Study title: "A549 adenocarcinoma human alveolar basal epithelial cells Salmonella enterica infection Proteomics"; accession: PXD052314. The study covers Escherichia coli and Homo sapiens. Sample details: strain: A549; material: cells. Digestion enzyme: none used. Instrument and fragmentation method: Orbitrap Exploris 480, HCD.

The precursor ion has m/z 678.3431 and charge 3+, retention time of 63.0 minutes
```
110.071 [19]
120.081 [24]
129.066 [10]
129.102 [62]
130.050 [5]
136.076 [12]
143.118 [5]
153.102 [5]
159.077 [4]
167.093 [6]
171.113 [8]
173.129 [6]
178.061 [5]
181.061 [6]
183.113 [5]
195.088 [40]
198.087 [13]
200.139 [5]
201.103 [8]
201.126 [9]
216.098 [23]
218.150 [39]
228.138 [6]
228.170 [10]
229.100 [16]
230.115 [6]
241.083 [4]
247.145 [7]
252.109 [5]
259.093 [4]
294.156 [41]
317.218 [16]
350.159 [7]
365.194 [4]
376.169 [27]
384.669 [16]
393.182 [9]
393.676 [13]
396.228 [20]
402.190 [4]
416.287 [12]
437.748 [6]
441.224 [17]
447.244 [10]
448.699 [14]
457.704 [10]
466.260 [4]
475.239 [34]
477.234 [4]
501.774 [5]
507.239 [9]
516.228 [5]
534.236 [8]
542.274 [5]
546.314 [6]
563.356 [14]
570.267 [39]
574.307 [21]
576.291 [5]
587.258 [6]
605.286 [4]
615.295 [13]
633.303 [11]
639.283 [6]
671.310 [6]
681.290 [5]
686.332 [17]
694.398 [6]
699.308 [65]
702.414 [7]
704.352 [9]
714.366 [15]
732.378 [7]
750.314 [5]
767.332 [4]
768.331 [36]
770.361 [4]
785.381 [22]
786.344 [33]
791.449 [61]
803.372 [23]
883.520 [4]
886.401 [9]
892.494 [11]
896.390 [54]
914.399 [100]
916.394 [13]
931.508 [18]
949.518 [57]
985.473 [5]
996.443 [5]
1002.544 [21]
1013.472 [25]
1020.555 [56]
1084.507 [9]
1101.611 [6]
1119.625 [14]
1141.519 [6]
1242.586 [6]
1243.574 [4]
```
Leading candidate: GHVFEESQVAGTPMFVVKA
Confidence in the match: very strong, 99%
Not ruled out: none close
Modifications: none
Chemical formula: C92H141N23O27S
Intensity explained: 77%
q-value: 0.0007
Source protein: Elongation factor 2 (EEF2, P13639)
Protein positions: 768-786
Species: Homo sapiens
Peak annotations:
110.071 immonium H
120.081 immonium F
129.066 int(AG)
143.118 int(VA-CO)
159.077 int(GT)
167.093 a2
171.113 int(VA)
195.088 b2
198.087 int(SQ-H2O)
200.139 y2-H2O
201.126 y2-NH3
216.098 int(SQ)
218.150 y2
228.170 int(VK)
229.100 int(PM)
230.115 int(AGT)
241.083 int(EE-H2O)
247.145 int(VF)
259.093 int(EE)
294.156 b3
317.218 y3
350.159 b6^2
376.169 int(PMF)
384.669 b7-H2O^2
393.676 b7^2
396.228 y7^2
416.287 y4
437.748 y8-H2O^2
441.224 b4
448.699 b8-H2O^2
457.704 b8^2
466.260 y9-H2O^2
475.239 int(PMFV)
501.774 y10-H2O^2
507.239 b9^2
542.274 a5
563.356 y5
570.267 b5
574.307 int(PMFVV)
694.398 y6
699.308 b6
732.378 y14^2
768.331 b7-H2O
786.344 b7
791.449 y7
886.401 a8
892.494 y8
896.390 b8-H2O
914.399 b8
931.508 y9-H2O
949.518 y9
985.473 a9
996.443 b9-NH3
1002.544 y10-H2O
1013.472 b9
1020.555 y10
1084.507 b10
1101.611 y11-H2O
1119.625 y11
1141.519 b11
1242.586 b12